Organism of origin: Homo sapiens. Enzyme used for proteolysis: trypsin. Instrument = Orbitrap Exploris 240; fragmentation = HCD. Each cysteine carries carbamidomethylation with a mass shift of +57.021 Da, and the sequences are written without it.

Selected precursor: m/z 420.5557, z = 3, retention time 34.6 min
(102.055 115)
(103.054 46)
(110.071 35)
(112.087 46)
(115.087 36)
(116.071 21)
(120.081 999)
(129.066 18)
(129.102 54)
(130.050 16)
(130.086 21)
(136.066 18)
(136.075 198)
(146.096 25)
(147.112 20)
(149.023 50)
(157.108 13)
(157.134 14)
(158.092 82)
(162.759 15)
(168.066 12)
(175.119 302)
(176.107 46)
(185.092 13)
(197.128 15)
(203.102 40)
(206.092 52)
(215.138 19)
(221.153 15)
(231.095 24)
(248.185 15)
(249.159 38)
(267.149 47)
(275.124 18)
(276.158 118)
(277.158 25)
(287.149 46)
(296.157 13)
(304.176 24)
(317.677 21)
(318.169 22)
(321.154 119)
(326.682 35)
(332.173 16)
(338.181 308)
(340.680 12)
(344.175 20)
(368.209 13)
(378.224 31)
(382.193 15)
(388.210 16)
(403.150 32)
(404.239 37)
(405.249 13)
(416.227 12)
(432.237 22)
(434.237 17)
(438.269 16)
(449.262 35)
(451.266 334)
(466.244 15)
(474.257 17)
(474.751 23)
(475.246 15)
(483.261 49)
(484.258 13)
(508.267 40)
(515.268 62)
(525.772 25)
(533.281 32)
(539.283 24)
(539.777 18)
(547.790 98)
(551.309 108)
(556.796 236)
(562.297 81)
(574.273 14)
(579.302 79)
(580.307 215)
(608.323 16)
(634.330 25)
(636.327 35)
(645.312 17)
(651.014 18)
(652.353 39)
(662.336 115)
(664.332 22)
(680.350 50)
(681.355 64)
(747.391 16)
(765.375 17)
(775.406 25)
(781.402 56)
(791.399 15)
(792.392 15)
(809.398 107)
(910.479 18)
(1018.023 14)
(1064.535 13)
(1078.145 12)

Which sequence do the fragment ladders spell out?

Charge 3+ and m/z 420.5557 put the neutral mass of the precursor at 1258.645 Da.

The y series is read from the C-terminus and starts from water plus a proton (19.018):
y1 175.119: +156.101 = R
y2 338.181: +163.062 = Y
y3 451.266: +113.085 = L/I
y4 580.307: +129.041 = E
y5 681.355: +101.048 = T
End of the y ladder to MH+: 578.30 = a stretch that the mass alone does not identify

Starting from a proton (1.007), the b series reads from the N-terminus:
b 508.267: +507.260 = a stretch that the mass alone does not identify
b 579.302: +71.035 = A
b 680.350: +101.048 = T
b 809.398: +129.048 = E
What is left from the last b ion to MH+ less water: 432.24 = a stretch that the mass alone does not identify

So far the sequence reads <gap 507.260>ATELYR, with masses in place of the unread parts. L = Leu or Ile.

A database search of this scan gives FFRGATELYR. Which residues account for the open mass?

507.260 Da is FFRG, whose residues add up to 507.259.
The peptide's calculated mass is 1258.646 Da.

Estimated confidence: high, 99%
Ion assignments: 102.055 [E immonium]; 112.087 [R-NH3 immonium]; 120.081 [F immonium]; 129.066 [GA internal]; 136.075 [Y immonium]; 157.108 [y1-H2O+]; 158.092 [y1-NH3+]; 175.119 [y1+]; 203.102 [TE-CO internal]; 231.095 [TE internal]; 267.149 [a2+]; 304.176 [FR internal]; 321.154 [y2-NH3+]; 332.173 [y5-H2O++]; 338.181 [y2+]; 340.680 [b6++]; 432.237 [FRGA internal]; 434.237 [y3-NH3+]; 451.266 [y3+]; 474.257 [y8-H2O++]; 474.751 [y8-NH3++]; 483.261 [y8++]; 508.267 [b4+]; 547.790 [y9-H2O++]; 551.309 [a5+]; 556.796 [y9++]; 562.297 [y4-H2O+]; 579.302 [b5+]; 580.307 [y4+]; 652.353 [a6+]; 662.336 [b6-H2O+]; 664.332 [y5-NH3+]; 680.350 [b6+]; 681.355 [y5+]; 781.402 [a7+]; 792.392 [y7-NH3+]; 809.398 [b7+]